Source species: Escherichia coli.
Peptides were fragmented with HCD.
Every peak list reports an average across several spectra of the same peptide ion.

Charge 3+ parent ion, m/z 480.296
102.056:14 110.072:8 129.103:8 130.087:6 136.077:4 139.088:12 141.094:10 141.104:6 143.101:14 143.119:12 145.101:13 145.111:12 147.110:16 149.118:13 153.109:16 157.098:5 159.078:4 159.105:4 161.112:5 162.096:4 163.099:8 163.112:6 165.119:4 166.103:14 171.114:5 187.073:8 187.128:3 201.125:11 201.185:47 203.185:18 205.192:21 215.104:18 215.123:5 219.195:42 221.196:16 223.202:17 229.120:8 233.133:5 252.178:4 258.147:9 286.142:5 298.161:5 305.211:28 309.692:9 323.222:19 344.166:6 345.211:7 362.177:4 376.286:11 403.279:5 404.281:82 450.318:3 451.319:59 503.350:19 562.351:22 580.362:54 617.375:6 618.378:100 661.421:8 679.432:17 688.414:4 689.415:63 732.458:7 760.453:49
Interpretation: [iTRAQ8plex]-VVDAAVEK[iTRAQ8plex] (confidence 0.99)
Elemental formula: C50[13C]14H111N15[15N]2O19
Theoretical neutral mass: 1437.8653 Da
Bonds covered: 7 of 7
Protein: Isocitrate dehydrogenase [NADP] (icd, P08200)
Residues: 48-55
Peaks accounted for:
y1: 451.319
y2: 580.362
y3: 679.432
b1: 404.281
b2: 503.350
b3: 618.378
b4: 689.415
b5: 760.453
y2-H2O: 562.351
y3-H2O: 661.421
y4-H2O: 732.458
a1: 376.286
internal AV-CO: 143.119
internal DA-CO: 159.078
internal AV: 171.114
internal DA: 187.073
internal VE-CO: 201.125
internal VD: 215.104
internal VE: 229.120
internal VDA: 286.142
E immonium: 102.056
cleaved tag: 305.211